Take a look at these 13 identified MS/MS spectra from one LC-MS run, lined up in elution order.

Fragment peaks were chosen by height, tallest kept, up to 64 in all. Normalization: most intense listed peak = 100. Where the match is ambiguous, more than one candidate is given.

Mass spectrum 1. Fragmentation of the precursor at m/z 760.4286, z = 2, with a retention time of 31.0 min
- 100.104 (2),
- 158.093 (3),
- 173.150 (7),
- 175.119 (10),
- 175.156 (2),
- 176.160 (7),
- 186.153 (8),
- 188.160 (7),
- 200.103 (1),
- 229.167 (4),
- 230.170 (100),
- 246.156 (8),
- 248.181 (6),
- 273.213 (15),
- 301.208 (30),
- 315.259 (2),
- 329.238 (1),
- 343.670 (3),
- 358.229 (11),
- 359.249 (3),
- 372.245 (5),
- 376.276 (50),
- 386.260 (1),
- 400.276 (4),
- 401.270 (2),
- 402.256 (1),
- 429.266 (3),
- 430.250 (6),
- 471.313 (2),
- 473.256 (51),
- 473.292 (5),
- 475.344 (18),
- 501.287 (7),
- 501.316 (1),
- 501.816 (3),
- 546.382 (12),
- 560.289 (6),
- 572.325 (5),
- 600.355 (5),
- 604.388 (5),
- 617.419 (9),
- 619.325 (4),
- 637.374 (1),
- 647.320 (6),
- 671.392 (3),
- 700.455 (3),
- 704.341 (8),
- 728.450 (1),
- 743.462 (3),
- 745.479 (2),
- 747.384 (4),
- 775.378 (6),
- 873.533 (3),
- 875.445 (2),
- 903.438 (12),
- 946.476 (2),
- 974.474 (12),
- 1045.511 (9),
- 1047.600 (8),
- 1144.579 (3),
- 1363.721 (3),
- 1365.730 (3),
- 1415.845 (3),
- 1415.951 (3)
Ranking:
1) [+229.1629]-AGDSSGAQAAVK[+229.1629] | very strong, 99%
Annotated peaks:
376.28  y1
475.34  y2
546.38  y3
617.42  y4
745.48  y5
873.53  y7
1047.60  y9
301.21  b1
358.23  b2
473.26  b3
560.29  b4
647.32  b5
704.34  b6
775.38  b7
903.44  b8
974.47  b9
1045.51  b10
1144.58  b11
359.25  y1-NH3
728.45  y5-NH3
273.21  a1
619.33  a5
747.38  a7
875.45  a8
946.48  a9
200.10  AQ internal
230.17  tag ion

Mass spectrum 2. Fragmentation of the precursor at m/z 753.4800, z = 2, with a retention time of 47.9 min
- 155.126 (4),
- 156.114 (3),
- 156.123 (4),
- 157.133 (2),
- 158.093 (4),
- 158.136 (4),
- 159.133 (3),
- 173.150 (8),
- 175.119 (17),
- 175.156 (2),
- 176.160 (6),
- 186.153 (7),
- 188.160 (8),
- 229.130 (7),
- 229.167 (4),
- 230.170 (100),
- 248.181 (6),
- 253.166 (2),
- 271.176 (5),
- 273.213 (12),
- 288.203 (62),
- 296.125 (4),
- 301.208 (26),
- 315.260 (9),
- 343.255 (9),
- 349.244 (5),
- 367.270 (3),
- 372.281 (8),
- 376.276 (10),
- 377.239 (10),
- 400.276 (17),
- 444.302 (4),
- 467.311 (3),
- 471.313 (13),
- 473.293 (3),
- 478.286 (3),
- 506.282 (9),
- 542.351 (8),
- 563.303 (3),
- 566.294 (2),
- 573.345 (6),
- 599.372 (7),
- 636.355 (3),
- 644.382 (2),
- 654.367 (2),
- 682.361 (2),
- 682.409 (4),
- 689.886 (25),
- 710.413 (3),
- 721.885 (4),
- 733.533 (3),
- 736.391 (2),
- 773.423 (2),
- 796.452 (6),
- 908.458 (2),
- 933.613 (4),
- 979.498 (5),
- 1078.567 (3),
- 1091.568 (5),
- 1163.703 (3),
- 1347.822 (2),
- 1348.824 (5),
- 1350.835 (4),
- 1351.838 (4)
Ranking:
1) [+229.1629]-LTEAEK[+229.1629]K[+229.1629] | strong, 90%
Annotated peaks:
376.28  y1
733.53  y2
933.61  y4
467.31  y4++
1163.70  y6
343.26  b1
444.30  b2
573.35  b3
644.38  b4
773.42  b5
315.26  a1
230.17  tag ion

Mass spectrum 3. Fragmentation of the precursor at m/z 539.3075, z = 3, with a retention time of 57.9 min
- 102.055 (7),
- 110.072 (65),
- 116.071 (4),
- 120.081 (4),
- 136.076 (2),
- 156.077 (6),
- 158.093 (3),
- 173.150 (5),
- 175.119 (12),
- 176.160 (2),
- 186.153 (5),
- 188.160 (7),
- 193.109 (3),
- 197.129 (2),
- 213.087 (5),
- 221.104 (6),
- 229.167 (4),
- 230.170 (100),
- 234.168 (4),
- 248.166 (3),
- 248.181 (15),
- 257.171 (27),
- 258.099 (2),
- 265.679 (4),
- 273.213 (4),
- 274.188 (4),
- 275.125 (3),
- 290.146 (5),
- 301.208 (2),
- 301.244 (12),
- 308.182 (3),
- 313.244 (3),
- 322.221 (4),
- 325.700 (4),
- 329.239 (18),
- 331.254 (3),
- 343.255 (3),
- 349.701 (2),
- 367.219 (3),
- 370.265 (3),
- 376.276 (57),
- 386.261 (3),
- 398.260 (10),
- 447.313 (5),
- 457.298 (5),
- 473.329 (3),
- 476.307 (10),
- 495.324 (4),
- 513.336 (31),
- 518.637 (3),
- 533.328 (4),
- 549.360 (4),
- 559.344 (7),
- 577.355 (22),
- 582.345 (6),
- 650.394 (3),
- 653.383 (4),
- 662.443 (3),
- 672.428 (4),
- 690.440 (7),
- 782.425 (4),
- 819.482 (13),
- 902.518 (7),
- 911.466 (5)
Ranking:
1) [+229.1629]-VFTIEM[+15.9949]HHK[+229.1629] | very strong, 99%
Annotated peaks:
376.28  y1
513.34  y2
257.17  y2++
650.39  y3
325.70  y3++
329.24  b1
476.31  b2
577.36  b3
690.44  b4
819.48  b5
495.32  y2-H2O
559.34  b3-H2O
672.43  b4-H2O
902.52  b6-CH4SO
301.24  a1
549.36  a3
662.44  a4
275.13  HH internal
102.06  imm E
110.07  imm H
120.08  imm F
230.17  tag ion

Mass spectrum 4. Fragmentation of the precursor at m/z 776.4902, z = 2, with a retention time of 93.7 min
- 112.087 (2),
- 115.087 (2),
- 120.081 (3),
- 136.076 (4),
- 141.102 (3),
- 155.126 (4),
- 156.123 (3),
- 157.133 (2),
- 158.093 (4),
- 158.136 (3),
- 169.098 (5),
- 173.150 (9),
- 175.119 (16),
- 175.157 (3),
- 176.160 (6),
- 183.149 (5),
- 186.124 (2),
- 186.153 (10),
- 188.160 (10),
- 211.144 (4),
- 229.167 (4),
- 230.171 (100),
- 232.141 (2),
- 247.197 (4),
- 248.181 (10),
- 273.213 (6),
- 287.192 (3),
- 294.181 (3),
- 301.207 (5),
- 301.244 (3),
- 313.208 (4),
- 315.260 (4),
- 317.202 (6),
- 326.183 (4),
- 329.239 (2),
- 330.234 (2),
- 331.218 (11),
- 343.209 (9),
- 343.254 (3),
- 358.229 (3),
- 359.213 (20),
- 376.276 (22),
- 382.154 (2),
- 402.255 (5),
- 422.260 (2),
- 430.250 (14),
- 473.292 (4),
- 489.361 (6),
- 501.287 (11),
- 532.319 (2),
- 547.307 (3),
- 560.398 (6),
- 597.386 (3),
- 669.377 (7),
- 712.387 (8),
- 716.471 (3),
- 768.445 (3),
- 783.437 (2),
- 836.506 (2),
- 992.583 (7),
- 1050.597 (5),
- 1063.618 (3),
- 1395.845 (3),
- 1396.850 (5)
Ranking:
1) [+229.1629]-EK[+229.1629]FEALK[+229.1629] | very strong, 98%
Annotated peaks:
376.28  y1
489.36  y2
560.40  y3
836.51  y5
597.39  y6++
359.21  b1
716.47  b2
992.58  b4
1063.62  b5
331.22  a1
120.08  imm F
230.17  tag ion

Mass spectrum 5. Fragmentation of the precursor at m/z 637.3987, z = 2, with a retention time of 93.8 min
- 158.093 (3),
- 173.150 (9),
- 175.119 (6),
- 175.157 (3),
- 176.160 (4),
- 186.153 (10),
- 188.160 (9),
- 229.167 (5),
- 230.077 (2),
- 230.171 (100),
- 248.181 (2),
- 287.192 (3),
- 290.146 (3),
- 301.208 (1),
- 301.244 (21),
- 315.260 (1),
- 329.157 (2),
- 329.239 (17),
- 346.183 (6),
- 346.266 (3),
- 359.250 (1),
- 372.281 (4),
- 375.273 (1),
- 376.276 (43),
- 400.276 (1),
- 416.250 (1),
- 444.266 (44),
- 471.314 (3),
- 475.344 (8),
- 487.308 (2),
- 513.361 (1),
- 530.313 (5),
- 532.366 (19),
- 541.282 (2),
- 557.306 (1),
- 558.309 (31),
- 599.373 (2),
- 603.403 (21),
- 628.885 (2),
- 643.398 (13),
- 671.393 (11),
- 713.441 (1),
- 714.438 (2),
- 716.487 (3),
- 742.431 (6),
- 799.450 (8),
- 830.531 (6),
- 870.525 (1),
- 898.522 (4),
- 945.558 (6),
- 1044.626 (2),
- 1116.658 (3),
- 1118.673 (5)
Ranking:
1) [+229.1629]-VDNIAGVK[+229.1629] | very strong, 99%
Annotated peaks:
376.28  y1
475.34  y2
532.37  y3
603.40  y4
716.49  y5
830.53  y6
945.56  y7
329.24  b1
444.27  b2
558.31  b3
671.39  b4
742.43  b5
799.45  b6
898.52  b7
359.25  y1-NH3
541.28  b3-NH3
301.24  a1
530.31  a3
643.40  a4
714.44  a5
870.53  a7
628.89  precursor-NH3++
230.08  DN internal
230.17  tag ion

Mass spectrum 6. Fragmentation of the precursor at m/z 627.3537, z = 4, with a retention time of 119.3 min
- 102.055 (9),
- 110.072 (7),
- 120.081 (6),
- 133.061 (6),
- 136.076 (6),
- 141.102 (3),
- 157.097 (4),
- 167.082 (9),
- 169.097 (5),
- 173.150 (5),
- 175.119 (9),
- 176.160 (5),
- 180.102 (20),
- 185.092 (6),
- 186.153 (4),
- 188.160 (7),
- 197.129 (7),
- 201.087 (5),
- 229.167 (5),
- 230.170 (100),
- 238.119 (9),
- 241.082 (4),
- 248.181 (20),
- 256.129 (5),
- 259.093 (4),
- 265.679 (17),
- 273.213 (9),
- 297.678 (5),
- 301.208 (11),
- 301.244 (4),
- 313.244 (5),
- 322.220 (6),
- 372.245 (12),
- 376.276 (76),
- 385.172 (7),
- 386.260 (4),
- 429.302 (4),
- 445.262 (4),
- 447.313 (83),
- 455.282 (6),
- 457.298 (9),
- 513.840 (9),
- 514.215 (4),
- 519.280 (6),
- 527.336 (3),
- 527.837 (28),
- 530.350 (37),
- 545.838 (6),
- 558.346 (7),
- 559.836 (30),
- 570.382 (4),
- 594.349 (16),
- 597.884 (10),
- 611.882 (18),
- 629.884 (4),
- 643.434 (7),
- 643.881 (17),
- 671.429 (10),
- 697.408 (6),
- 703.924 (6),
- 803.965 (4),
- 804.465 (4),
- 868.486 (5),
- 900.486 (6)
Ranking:
1) [+229.1629]-AAM[+15.9949]LEK[+229.1629]PAPSAEELM[+15.9949]AK[+229.1629] | very strong, 99%
Annotated peaks:
376.28  y1
447.31  y2
594.35  y3
297.68  y3++
301.21  b1
372.25  b2
519.28  b3
559.84  b6++
643.88  b8++
900.49  b13++
429.30  y2-H2O
530.35  y3-CH4SO
265.68  y3-CH4SO++
643.43  y4-CH4SO
455.28  b3-CH4SO
697.41  b5-CH4SO
273.21  a1
238.12  APS-H2O internal
256.13  APS internal
385.17  PSAE internal
514.22  PSAEE internal
102.06  imm E
230.17  tag ion

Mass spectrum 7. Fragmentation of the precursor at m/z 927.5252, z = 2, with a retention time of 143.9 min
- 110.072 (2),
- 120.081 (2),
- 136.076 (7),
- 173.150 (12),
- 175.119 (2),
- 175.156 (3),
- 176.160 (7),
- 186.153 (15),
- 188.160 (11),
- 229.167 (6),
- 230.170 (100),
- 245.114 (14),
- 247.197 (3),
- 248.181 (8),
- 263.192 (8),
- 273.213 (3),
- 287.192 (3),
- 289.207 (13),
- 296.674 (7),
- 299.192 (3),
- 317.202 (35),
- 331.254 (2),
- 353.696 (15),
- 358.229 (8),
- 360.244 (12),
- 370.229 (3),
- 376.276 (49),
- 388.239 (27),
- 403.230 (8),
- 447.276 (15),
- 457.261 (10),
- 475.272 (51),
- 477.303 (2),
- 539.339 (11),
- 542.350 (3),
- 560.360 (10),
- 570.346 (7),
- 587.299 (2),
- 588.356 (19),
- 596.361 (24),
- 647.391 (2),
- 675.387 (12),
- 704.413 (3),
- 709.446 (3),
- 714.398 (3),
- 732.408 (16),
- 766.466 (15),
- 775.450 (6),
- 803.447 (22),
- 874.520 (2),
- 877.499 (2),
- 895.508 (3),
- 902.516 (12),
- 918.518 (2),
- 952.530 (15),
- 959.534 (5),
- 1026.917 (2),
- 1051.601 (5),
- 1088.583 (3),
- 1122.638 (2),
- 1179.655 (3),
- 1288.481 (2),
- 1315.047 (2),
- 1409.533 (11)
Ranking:
1) [+229.1629]-SASLSGAVGEGLGYK[+229.1629] | very strong, 99%
Annotated peaks:
376.28  y1
539.34  y2
596.36  y3
709.45  y4
766.47  y5
895.51  y6
952.53  y7
1051.60  y8
1122.64  y9
1179.66  y10
317.20  b1
388.24  b2
475.27  b3
588.36  b4
675.39  b5
732.41  b6
803.45  b7
902.52  b8
959.53  b9
1088.58  b10
877.50  y6-H2O
370.23  b2-H2O
457.26  b3-H2O
570.35  b4-H2O
714.40  b6-H2O
289.21  a1
360.24  a2
447.28  a3
560.36  a4
647.39  a5
704.41  a6
775.45  a7
874.52  a8
918.52  precursor-H2O++
136.08  imm Y
230.17  tag ion

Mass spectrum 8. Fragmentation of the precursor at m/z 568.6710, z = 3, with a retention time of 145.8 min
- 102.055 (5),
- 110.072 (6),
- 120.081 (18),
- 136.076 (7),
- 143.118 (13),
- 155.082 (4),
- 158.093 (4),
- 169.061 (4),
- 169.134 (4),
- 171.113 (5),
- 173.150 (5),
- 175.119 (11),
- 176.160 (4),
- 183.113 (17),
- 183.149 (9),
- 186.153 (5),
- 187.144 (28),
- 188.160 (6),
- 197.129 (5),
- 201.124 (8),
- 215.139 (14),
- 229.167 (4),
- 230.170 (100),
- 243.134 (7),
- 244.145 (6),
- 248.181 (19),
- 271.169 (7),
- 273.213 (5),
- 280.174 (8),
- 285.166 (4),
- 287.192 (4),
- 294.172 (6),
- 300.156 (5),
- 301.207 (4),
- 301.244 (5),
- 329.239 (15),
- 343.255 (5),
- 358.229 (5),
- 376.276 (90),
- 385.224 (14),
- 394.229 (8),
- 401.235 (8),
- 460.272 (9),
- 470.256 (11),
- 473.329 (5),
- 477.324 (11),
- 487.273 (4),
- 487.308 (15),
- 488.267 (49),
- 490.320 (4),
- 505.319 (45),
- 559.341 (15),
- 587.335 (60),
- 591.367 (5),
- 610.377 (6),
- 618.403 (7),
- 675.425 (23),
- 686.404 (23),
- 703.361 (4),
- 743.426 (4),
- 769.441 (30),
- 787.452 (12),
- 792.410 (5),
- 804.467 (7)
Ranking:
1) [+229.1629]-GNSVVTIEGLEK[+229.1629] | very strong, 99%
Annotated peaks:
376.28  y1
505.32  y2
618.40  y3
675.43  y4
804.47  y5
559.34  y8++
287.19  b1
401.24  b2
488.27  b3
587.34  b4
686.40  b5
787.45  b6
487.31  y2-H2O
470.26  b3-H2O
769.44  b6-H2O
460.27  a3
143.12  GL-CO internal
171.11  GL internal
183.11  VT-H2O internal
187.14  TI-CO internal
197.13  TI-H2O internal
201.12  VT internal
215.14  TI internal
243.13  IE internal
300.16  IEG internal
102.06  imm E
230.17  tag ion

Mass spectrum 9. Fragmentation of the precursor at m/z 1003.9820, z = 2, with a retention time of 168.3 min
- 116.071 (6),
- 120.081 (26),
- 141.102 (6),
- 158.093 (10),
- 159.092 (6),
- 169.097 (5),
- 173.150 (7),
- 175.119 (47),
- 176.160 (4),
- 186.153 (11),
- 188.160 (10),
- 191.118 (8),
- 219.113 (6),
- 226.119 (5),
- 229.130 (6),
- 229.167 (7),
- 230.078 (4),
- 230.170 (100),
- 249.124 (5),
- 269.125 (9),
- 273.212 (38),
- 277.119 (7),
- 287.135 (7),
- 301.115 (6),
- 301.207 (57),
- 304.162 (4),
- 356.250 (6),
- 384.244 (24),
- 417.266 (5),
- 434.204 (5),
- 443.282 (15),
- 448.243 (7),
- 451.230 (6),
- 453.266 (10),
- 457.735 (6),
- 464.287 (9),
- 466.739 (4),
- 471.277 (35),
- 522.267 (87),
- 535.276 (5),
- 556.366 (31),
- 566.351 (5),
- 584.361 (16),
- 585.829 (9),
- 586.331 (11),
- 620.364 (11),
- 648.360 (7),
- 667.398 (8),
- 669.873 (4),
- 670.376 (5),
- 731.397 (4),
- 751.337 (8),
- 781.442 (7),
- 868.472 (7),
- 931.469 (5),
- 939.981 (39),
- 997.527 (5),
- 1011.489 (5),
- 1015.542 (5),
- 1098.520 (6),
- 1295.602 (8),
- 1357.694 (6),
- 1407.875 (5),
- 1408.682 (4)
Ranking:
1) [+229.1629]-AM[+15.9949]SIM[+15.9949]NSFINDAFER | very strong, 99%
Annotated peaks:
175.12  y1
304.16  y2
451.23  y3
522.27  y4
751.34  y6
1011.49  y8
1098.52  y9
301.21  b1
448.24  b2
535.28  b3
648.36  b4
158.09  y1-NH3
287.14  y2-NH3
434.20  y3-NH3
1295.60  y11-CH4SO
1408.68  y12-CH4SO
384.24  b2-CH4SO
471.28  b3-CH4SO
584.36  b4-CH4SO
731.40  b5-CH4SO
273.21  a1
620.36  a4
301.12  NDA internal
120.08  imm F
230.17  tag ion

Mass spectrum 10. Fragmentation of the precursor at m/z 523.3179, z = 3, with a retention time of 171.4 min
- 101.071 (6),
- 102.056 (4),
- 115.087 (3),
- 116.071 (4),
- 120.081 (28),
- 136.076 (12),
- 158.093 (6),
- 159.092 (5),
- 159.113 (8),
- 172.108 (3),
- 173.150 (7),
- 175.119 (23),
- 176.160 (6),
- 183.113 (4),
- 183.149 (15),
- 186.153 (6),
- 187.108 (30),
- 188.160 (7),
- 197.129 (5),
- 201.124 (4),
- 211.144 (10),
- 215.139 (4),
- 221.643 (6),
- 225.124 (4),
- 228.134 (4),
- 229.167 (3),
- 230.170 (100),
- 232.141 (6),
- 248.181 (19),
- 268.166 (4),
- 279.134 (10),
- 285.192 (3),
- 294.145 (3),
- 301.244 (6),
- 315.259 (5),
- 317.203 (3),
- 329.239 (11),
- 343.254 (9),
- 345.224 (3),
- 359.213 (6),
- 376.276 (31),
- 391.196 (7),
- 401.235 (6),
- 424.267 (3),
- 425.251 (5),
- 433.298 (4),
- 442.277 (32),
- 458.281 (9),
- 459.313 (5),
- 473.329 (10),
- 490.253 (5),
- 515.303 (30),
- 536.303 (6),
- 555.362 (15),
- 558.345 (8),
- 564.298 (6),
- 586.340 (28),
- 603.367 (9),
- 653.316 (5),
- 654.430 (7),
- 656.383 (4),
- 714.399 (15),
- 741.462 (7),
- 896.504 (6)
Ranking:
1) [+229.1629]-VEGAQLSVLPLGR | very strong, 99%
Annotated peaks:
175.12  y1
232.14  y2
345.22  y3
442.28  y4
221.64  y4++
555.36  y5
654.43  y6
741.46  y7
329.24  b1
458.28  b2
515.30  b3
586.34  b4
714.40  b5
158.09  y1-NH3
424.27  y4-H2O
425.25  y4-NH3
896.50  b7-H2O
301.24  a1
558.35  a4
268.17  PLG internal
101.07  imm Q
102.06  imm E
230.17  tag ion

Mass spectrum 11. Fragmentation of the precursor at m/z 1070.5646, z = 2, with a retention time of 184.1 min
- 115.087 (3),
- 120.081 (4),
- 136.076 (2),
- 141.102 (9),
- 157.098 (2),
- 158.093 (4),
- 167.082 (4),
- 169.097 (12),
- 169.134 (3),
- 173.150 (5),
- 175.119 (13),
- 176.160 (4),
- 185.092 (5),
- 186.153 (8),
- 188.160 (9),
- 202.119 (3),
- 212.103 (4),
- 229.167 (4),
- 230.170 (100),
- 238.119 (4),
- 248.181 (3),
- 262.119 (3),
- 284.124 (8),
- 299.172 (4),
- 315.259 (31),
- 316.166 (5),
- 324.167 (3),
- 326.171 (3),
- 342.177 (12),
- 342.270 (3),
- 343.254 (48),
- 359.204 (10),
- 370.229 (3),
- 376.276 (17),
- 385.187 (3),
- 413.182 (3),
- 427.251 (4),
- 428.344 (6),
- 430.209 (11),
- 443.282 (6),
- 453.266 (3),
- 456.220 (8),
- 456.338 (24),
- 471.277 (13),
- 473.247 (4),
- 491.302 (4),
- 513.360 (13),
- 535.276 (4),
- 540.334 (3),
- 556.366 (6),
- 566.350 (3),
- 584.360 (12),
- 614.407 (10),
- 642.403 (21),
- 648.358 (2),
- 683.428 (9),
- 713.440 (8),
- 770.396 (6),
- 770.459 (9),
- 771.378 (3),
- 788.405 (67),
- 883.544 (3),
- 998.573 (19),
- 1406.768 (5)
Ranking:
1) [+229.1629]-LLGEAGLDAPADPAFNPSR | very strong, 99%
Annotated peaks:
175.12  y1
359.20  y3
473.25  y4
788.41  y7
343.25  b1
456.34  b2
513.36  b3
642.40  b4
713.44  b5
770.46  b6
883.54  b7
998.57  b8
158.09  y1-NH3
342.18  y3-NH3
456.22  y4-NH3
770.40  y7-H2O
771.38  y7-NH3
315.26  a1
428.34  a2
614.41  a4
141.10  AP-CO internal
157.10  PS-CO internal
167.08  PS-H2O internal
169.10  AP internal
185.09  PS internal
212.10  NP internal
262.12  FN internal
284.12  DAP internal
316.17  PAF internal
430.21  PAFN internal
120.08  imm F
230.17  tag ion

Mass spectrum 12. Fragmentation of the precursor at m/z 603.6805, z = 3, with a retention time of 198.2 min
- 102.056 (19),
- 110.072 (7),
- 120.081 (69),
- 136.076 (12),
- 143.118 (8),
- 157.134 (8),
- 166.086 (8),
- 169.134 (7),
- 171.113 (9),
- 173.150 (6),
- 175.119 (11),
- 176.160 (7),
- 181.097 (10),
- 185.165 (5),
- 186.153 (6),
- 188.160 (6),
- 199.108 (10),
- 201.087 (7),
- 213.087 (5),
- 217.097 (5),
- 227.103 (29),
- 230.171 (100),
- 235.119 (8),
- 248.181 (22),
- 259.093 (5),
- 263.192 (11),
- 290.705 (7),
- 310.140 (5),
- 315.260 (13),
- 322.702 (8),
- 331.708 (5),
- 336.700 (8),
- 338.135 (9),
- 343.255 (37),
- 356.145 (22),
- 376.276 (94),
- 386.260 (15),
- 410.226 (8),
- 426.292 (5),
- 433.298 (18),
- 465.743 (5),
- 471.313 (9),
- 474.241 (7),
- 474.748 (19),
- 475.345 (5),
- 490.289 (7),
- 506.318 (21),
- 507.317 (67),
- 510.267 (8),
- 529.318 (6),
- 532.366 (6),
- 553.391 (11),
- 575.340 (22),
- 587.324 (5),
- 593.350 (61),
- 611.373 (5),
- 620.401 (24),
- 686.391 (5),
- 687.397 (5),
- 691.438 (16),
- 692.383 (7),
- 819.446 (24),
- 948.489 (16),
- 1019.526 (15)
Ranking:
1) [+229.1629]-LYSPEEAVALMK[+229.1629] | very strong, 99%
Annotated peaks:
376.28  y1
507.32  y2
620.40  y3
691.44  y4
343.26  b1
506.32  b2
593.35  b3
819.45  b5
948.49  b6
1019.53  b7
490.29  y2-NH3
575.34  b3-H2O
315.26  a1
143.12  AV-CO internal
171.11  AV internal
199.11  PE-CO internal
201.09  EA internal
227.10  PE internal
259.09  EE internal
338.14  PEE-H2O internal
356.15  PEE internal
102.06  imm E
136.08  imm Y
230.17  tag ion

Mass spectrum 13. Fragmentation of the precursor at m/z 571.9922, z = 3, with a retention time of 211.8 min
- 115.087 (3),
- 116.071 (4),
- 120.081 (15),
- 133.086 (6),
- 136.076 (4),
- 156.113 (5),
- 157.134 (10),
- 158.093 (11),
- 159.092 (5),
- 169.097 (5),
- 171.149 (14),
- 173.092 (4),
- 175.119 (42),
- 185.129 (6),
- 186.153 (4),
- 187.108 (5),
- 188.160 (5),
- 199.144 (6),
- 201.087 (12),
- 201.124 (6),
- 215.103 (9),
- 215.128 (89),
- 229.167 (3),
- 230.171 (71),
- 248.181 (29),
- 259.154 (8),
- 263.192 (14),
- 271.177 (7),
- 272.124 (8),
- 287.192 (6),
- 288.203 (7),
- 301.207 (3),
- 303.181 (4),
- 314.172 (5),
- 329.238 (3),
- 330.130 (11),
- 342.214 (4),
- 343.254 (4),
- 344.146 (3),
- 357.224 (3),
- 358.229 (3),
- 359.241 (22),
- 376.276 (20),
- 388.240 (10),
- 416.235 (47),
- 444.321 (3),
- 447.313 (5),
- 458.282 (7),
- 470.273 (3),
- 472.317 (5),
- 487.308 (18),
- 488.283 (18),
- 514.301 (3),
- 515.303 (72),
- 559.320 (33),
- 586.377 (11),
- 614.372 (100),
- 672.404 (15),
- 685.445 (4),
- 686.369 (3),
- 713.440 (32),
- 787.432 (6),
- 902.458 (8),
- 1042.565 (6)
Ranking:
1) [+229.1629]-GEVVVVDDLAEALR | very strong, 99%
Annotated peaks:
175.12  y1
288.20  y2
359.24  y3
488.28  y4
559.32  y5
672.40  y6
787.43  y7
902.46  y8
287.19  b1
416.24  b2
515.30  b3
614.37  b4
713.44  b5
1042.57  b8
158.09  y1-NH3
271.18  y2-NH3
342.21  y3-NH3
470.27  y4-H2O
388.24  a2
487.31  a3
586.38  a4
685.45  a5
157.13  LA-CO internal
171.15  VV-CO internal
173.09  AE-CO internal
185.13  LA internal
187.11  VD-CO internal
199.14  VV internal
201.09  AE internal
215.10  VD internal
272.12  AEA internal
314.17  VVD internal
330.13  VDD internal
344.15  DDL internal
230.17  tag ion

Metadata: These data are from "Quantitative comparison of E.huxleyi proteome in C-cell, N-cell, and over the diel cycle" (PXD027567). The sample comes from Emiliania huxleyi. For digestion, trypsin was used. Instrument and fragmentation method: Q Exactive HF, HCD.